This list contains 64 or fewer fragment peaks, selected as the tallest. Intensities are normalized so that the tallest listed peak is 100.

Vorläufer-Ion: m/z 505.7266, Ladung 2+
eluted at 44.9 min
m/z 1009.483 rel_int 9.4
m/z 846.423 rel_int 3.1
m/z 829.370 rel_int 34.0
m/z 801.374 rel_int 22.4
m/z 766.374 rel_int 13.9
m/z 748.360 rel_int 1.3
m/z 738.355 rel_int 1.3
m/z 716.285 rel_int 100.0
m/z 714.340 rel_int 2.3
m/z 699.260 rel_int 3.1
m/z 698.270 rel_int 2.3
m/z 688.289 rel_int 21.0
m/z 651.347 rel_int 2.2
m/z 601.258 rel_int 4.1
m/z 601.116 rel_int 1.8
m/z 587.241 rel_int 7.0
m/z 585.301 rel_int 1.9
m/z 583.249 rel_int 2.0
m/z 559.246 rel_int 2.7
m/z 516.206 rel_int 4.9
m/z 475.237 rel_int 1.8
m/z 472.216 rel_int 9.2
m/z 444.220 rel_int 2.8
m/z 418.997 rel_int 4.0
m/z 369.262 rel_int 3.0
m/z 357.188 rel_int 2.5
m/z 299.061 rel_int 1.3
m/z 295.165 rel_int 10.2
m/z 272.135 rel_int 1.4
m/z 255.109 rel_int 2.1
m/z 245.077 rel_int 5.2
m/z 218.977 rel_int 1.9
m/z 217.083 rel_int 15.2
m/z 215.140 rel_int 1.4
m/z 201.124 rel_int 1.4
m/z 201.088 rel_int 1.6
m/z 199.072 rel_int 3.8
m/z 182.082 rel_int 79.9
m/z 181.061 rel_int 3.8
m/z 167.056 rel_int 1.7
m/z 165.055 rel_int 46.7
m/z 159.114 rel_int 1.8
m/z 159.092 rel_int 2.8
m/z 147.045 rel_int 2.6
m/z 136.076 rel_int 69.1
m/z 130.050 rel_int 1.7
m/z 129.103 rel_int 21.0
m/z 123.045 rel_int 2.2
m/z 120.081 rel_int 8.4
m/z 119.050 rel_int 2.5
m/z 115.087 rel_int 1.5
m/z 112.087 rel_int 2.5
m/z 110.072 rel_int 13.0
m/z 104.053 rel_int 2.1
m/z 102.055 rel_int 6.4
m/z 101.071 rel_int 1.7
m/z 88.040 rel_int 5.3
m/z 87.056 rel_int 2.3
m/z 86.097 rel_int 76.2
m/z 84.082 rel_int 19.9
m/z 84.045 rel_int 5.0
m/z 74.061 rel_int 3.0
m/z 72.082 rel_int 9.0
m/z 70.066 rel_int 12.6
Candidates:
1) DEDRAELY: near certain, 98%
Chemical formula: C42H63N11O18 | Calculated mass: 1009.4353 Da | Mass error: +3.4 ppm | Share of listed intensity explained: 71% | Protein: Tetratricopeptide repeat protein 4 (TTC4, O95801) | Residues: 331-338 | Organism: Homo sapiens | Residues the ladder does not order: D1-E2
Assignments: 84.045 [immonium E-18], 86.097 [immonium L/I], 88.040 [a1], 102.055 [immonium E], 112.087 [immonium R-17], 136.076 [immonium Y], 182.082 [y1], 201.088 [int. AE], 217.083 [a2], 245.077 [b2], 272.135 [int. DR], 295.165 [y2], 357.188 [int. RAE], 472.216 [int. EDRA], 516.206 [b4], 559.246 [a5], 587.241 [b5], 651.347 [y5], 688.289 [a6], 698.270 [b6-18], 699.260 [b6-17], 716.285 [b6], 748.360 [y6-18], 766.374 [y6], 801.374 [a7], 829.370 [b7]

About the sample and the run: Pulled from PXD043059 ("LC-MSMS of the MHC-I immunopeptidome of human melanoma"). Organism: Homo sapiens. No protease digestion was performed before the peptides were measured. Recorded on orbitrap.